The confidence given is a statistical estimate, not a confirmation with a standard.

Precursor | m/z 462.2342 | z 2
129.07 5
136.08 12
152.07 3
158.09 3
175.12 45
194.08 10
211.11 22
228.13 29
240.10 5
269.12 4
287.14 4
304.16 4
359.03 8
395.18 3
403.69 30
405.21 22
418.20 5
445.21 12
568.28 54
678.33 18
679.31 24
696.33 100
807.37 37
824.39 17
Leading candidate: VQQYTER (secure, 99%)
Modifications: none
Theoretical neutral mass: 922.4508 Da
Explained intensity: 89%
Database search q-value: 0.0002
Assigned peaks:
136.08	Y immonium
158.09	y1-NH3
175.12	y1
211.11	b2-NH3
228.13	b2
287.14	y2-NH3
304.16	y2
403.69	y6-H2O^2
405.21	y3
568.28	y4
678.33	y5-H2O
679.31	y5-NH3
696.33	y5
807.37	y6-NH3
824.39	y6

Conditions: Organism(s): Arabidopsis thaliana. Sample details: strain: Col-0; genotype: wild type; material: seedlings (cotyledons); treatment: none (no lincomycin); time: 6 days after sowing; extract: soluble protein fraction. Cleaved with trypsin. Spectrometer: Q Exactive.